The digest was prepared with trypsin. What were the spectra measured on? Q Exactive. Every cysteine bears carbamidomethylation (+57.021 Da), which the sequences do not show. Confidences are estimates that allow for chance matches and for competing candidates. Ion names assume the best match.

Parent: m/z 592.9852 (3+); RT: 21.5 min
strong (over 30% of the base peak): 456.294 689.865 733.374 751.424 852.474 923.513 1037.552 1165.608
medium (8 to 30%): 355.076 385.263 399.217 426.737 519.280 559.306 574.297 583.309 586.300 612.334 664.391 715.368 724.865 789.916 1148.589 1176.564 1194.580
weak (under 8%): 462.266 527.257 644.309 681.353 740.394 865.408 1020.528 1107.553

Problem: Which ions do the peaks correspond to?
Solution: 385.263 is y3; 426.737 is y8^2+; 456.294 is y4; 519.280 is y10^2+; 559.306 is y17^3+; 574.297 is y11-18^2+; 583.309 is y11^2+; 612.334 is b7; 664.391 is y6; 681.353 is y14-17^2+; 689.865 is y14^2+; 724.865 is y15-17^2+; 733.374 is y15^2+; 740.394 is b8; 751.424 is y7; 789.916 is y16^2+; 852.474 is y8; 923.513 is y9; 1020.528 is y10-17; 1037.552 is y10; 1148.589 is y11-17; 1165.608 is y11

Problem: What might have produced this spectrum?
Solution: TPISGGVQNATSAHALPR, 99%